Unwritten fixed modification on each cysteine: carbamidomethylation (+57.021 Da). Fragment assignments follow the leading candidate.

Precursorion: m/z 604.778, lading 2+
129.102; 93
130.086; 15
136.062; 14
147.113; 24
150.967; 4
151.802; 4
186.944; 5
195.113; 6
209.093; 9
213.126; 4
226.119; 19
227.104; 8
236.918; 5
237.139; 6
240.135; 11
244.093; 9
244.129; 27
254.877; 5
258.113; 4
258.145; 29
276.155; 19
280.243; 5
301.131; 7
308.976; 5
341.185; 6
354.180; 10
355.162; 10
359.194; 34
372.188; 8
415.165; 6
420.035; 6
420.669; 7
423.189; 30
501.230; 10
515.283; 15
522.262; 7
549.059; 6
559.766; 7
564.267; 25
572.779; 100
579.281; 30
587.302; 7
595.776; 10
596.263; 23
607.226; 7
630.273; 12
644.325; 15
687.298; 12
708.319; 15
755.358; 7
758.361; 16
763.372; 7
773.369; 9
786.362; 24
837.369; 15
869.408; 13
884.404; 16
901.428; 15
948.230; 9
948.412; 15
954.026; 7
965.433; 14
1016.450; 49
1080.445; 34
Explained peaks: 147.113 -> y_1+ +K, 276.155 -> y_2+ +E, 423.189 -> y_3+ +M(+15.99), 522.262 -> y_4+ +V, 579.281 -> y_5+ +G, 708.319 -> y_6+ +E, 837.369 -> y_7+ +E, 965.433 -> y_8+ +Q, 1080.445 -> y_9+ +D, 244.129 -> b_2+ +KD, 372.188 -> b_3+ +Q, 501.230 -> b_4+ +E, 630.273 -> b_5+ +E, 687.298 -> b_6+ +G, 786.362 -> b_7+ +V, 129.102 -> y_1-H2O+, 130.086 -> y_1-NH3+, 258.145 -> y_2-H2O+, 359.194 -> y_3-CH4SO+, 515.283 -> y_5-CH4SO+, 644.325 -> y_6-CH4SO+, 773.369 -> y_7-CH4SO+, 901.428 -> y_8-CH4SO+, 1016.450 -> y_9-CH4SO+, 226.119 -> b_2-H2O+, 227.104 -> b_2-NH3+, 354.180 -> b_3-H2O+, 355.162 -> b_3-NH3+, 572.779 -> parent-CH4SO++, 595.776 -> parent-H2O++, 596.263 -> parent-NH3++, 244.093 -> int DQ
Potential peptides:
  KDQEEGVM(+15.99)EK	99%
Mods: oxidation on M8
Chemical formula: C48H81N13O21S
Calculated monoisotopic mass: 1207.5391 Da
Share of listed intensity explained: 74%
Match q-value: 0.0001
Order taken from the database: none

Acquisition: Sampled organism(s): Homo sapiens. Recorded for this sample: strain: HEK 293 Jump In T-REx; material: cells; genotype: overexpression of strep-HA-tagged SLC15A3; treatment: doxycycline induction; dose: 1 µg/mL doxycycline; time: 24 h induction; medium: high-glucose DMEM with 10% FBS; extract: StrepTactin affinity purification. Peptides were generated by digestion with trypsin. MS2 spectra: HCD, acquired on Q Exactive.